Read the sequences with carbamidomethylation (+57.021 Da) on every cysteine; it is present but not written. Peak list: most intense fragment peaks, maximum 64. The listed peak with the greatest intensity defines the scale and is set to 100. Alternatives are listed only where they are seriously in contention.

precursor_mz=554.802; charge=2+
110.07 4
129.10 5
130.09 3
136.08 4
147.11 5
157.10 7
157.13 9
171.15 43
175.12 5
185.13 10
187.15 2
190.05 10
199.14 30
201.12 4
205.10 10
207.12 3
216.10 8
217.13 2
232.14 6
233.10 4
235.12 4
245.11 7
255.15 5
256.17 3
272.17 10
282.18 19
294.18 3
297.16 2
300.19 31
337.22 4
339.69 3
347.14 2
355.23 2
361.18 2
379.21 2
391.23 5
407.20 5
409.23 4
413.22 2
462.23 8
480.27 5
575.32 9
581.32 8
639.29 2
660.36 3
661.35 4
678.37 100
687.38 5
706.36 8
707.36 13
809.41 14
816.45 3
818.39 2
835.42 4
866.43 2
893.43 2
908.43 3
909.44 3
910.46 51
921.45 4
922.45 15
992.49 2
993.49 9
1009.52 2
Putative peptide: VVTMPTAHPR (99%)
Calculated monoisotopic mass: 1107.5859 Da; Intensity explained: 66%; Backbone bonds with an ion: 9 of 9; Residues whose order the peaks leave open: none
Interpreted peaks:
- 110.07: imm. H
- 171.15: a2
- 175.12: y1
- 199.14: b2
- 201.12: VT internal
- 205.10: TM-CO internal
- 207.12: HP-CO internal
- 233.10: TM internal
- 235.12: HP internal
- 255.15: y2-NH3
- 272.17: y2
- 282.18: b3-H2O
- 300.19: b3
- 339.69: y6++
- 407.20: PTAH internal
- 409.23: y3
- 413.22: b4-H2O
- 480.27: y4
- 581.32: y5
- 660.36: y6-H2O
- 661.35: y6-NH3
- 678.37: y6
- 809.41: y7
- 893.43: y8-NH3
- 910.46: y8
- 992.49: y9-NH3
- 1009.52: y9

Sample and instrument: The sample originates from Homo sapiens. Method study testing whether an ultra-tolerant (±500 Da) Sequest database search can assign the many unmatched MS/MS spectra in shotgun proteomics as peptides carrying known or unknown modifications. A deep HEK293T cell proteome dataset, fractionated into 12 fractions each acquired twice, served as test data. Conditions of this sample: strain: HEK293T; material: cells; method: Q Exactive, data-dependent MS/MS. Method used for fragmentation: HCD.